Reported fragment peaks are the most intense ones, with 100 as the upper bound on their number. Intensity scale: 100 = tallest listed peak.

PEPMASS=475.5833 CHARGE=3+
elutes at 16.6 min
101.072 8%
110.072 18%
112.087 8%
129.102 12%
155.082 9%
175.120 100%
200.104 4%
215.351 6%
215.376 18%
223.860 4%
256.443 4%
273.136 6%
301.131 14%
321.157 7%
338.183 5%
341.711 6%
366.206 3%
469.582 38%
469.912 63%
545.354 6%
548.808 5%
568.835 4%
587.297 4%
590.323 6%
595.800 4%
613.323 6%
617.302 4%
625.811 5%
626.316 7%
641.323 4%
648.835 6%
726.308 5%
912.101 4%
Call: QAEEREHTLRR
Confidence: secure
PTMs: none; Molecular formula: C57H97N23O20; Precursor mass error: +0.0 ppm; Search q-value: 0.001; Observed mass: 1423.728 Da
Fragment ions:
y1 +R	175.120
y4 +TLR	545.354
y5^2 +H	341.711
y8^2 +ERE	548.808
y8^3	366.206
y9^2 +E	613.323
y10^2 +A	648.835
b2 +QA	200.104
b10^2	625.811
b6-NH3	726.308
b10-NH3^2	617.302
a1	101.072
precursor-H2O^3	469.582
precursor-NH3^3	469.912
immonium H	110.072
immonium R-NH3	112.087
b10^2+i	626.316

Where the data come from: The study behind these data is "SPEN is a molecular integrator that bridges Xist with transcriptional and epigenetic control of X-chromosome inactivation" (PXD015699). The sample under study is from Mus musculus. The proteins had been digested by trypsin. Data were collected with HCD fragmentation on Q Exactive HF-X.